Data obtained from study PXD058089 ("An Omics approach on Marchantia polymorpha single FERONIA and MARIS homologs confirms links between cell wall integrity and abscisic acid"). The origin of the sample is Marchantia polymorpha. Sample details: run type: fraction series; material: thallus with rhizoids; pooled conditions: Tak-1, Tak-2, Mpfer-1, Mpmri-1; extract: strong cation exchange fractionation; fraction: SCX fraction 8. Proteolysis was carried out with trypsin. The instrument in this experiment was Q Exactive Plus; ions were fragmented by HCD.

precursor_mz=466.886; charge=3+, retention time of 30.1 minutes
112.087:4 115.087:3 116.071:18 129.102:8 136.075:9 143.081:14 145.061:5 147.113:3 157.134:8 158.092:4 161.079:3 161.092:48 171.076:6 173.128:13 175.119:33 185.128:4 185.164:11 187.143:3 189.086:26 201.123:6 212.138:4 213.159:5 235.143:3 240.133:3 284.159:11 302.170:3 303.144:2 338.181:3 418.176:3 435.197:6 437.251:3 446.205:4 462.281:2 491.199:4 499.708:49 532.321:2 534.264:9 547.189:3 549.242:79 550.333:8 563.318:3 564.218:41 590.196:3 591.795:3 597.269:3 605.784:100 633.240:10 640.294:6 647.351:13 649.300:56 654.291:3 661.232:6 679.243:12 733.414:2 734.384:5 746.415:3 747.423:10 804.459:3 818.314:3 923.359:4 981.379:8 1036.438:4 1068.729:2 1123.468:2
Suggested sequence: TSLVYRN(+0.98)GGC(+57.02)DR [almost certain, 99%]
Formula: C56H91N19O21S
Calculated mass: 1397.6358 Da
Bond coverage: 8 of 11
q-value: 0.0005
Organism: Marchantia polymorpha
Neutral mass: 1397.636 Da
Labelled peaks:
| m/z | ion |
|---|---|
| 112.087 | imm R-NH3 |
| 136.075 | imm Y |
| 158.092 | y1-NH3 |
| 161.092 | a2 |
| 171.076 | b2-H2O |
| 173.128 | int. SL-CO |
| 175.119 | y1 |
| 185.164 | int. LV-CO |
| 189.086 | b2 |
| 201.123 | int. SL |
| 213.159 | int. LV |
| 284.159 | b3-H2O |
| 302.170 | b3 |
| 418.176 | y7 2+ |
| 435.197 | int. YRN(+0.98) |
| 491.199 | y8-NH3 2+ |
| 499.708 | y8 2+ |
| 532.321 | int. LVYR |
| 534.264 | int. VYRN(+0.98) |
| 547.189 | y5-NH3 |
| 549.242 | y9 2+ |
| 564.218 | y5 |
| 597.269 | y10-NH3 2+ |
| 605.784 | y10 2+ |
| 640.294 | y11-H2O 2+ |
| 649.300 | y11 2+ |
| 661.232 | y6-H2O |
| 679.243 | y6 |
| 818.314 | y7-NH3 |
| 981.379 | y8-NH3 |